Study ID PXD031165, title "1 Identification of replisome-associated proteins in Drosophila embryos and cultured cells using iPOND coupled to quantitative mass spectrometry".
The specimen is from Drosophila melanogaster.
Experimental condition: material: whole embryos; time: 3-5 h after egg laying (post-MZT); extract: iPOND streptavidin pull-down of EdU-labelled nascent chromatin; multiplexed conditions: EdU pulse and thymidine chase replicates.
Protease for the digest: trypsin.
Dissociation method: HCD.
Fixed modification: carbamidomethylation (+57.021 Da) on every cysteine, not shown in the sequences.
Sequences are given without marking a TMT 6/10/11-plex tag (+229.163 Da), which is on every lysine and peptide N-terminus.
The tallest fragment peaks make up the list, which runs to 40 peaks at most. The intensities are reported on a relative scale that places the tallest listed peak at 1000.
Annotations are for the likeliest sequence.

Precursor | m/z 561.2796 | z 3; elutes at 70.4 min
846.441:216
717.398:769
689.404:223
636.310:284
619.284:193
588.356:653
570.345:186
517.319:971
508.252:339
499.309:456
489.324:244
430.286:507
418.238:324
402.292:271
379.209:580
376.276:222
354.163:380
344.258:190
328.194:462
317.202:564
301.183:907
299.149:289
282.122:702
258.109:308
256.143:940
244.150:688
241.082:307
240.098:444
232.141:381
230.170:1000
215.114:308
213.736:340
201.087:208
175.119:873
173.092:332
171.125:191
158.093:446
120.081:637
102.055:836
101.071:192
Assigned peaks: 230.170 is cleaved tag | 517.319 is b3 | 175.119 is y1 | 102.055 is E immonium | 717.398 is b5 | 588.356 is b4 | 120.081 is F immonium | 379.209 is y3 | 317.202 is b1 | 430.286 is b2 | 499.309 is b3-H2O | 158.093 is y1-NH3 | 240.098 is int EQ-H2O | 232.141 is y2 | 508.252 is y4 | 173.092 is int AE-CO | 258.109 is int EQ | 215.114 is y2-NH3 | 636.310 is y5 | 402.292 is a2 | 489.324 is a3 | 689.404 is a5 | 846.441 is b6 | 201.087 is int AE | 619.284 is y5-NH3 | 101.071 is Q immonium | 570.345 is b4-H2O
Assignment: SLSAEEAEQEFGR (near certain)
PTMs: only the fixed ones
Chemical formula: C68[13C]4H113N18[15N]O27
Mass error: +0.7 ppm
Cleavages seen: 11 of 12
Source protein: General transcription factor IIF subunit 1 (TfIIFalpha, Q05913)
Order not shown by the fragments: A7-E8